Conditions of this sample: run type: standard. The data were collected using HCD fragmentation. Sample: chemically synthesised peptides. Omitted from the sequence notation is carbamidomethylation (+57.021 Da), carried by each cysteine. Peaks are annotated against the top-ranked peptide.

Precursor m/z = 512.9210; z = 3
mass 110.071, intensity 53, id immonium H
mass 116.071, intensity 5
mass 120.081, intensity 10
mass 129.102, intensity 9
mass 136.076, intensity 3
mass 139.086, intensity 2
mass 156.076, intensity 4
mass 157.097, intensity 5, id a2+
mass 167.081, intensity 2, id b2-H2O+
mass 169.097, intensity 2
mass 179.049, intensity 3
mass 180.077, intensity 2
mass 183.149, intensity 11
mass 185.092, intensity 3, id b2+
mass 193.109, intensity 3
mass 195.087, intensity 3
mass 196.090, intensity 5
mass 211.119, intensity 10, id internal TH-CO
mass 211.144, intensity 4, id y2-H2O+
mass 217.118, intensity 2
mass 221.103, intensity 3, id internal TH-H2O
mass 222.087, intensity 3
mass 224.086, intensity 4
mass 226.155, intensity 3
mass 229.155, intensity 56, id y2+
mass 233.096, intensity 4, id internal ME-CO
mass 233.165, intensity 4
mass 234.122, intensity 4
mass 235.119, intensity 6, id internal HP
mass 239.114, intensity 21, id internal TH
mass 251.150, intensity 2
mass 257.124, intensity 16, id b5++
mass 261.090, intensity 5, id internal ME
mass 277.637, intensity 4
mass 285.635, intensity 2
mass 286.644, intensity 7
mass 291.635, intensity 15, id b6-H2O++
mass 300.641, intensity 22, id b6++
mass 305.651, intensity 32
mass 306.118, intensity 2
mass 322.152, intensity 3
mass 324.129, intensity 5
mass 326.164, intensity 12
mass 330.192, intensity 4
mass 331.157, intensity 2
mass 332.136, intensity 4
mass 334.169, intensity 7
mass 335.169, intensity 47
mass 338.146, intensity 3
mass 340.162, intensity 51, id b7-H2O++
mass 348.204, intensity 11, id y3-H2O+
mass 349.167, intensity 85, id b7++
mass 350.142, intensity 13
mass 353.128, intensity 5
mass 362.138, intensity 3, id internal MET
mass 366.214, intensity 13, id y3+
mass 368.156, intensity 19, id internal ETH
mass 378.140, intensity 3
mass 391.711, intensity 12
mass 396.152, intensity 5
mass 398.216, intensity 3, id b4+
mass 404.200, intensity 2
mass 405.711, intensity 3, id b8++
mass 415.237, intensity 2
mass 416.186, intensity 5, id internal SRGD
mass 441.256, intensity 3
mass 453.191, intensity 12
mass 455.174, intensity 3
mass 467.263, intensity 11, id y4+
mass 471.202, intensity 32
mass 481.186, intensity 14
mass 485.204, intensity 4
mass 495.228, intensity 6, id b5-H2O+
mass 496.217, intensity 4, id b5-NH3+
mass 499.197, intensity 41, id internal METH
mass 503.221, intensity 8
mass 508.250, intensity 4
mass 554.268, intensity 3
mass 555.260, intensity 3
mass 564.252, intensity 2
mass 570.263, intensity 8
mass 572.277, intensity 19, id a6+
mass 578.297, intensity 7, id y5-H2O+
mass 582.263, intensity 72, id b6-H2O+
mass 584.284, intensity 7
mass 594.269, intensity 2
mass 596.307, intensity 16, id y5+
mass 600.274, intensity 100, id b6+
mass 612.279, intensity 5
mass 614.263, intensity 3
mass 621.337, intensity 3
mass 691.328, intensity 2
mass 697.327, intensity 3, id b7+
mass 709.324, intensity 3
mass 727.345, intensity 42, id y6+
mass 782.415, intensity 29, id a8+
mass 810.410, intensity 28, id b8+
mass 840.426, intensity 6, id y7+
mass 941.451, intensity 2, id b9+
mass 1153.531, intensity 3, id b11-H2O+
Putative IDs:
- PSRGDSPIMETHPL - 99%
Elemental formula: C65H105N19O22S | Calculated mass: 1535.7402 Da | Explained intensity: 68% | Precursor neutral mass: 1535.741 Da